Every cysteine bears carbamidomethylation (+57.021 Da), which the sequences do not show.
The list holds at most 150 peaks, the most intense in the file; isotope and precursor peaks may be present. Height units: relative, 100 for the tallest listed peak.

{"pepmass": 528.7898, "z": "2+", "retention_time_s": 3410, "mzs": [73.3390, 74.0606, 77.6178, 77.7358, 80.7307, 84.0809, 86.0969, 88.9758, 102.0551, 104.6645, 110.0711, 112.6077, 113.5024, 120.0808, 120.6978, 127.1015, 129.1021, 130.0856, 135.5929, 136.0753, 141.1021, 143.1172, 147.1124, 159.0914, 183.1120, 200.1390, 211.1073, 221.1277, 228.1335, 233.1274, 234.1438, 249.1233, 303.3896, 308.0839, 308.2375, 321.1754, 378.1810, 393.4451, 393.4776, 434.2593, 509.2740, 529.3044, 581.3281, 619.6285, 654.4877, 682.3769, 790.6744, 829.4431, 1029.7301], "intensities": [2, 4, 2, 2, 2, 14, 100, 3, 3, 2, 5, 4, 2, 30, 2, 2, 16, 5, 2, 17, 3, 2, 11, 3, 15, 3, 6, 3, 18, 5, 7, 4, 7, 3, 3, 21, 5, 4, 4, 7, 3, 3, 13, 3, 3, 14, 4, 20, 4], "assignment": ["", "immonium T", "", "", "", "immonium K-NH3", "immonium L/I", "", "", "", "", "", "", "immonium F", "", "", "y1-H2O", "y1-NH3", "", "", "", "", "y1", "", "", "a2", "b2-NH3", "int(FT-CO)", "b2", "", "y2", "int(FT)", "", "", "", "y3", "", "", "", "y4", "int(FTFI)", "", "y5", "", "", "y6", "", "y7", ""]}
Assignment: LNFTFISSK
Probability correct: 99%
Modifications: none; Bonds covered: 7 of 8; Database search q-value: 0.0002; Protein: Putative centaurin alpha (A0A3Q0KKI3); Protein positions: 192-200; Protein's organism: Schistosoma mansoni; Order not shown by the fragments: L1-N2

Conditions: The biological material was derived from Schistosoma mansoni. Sample conditions: material: esophageal fragment of adult worm; time: adult, 45 days after mouse infection. Peptides were produced with trypsin as the protease. Note that the instrument was Q Exactive HF.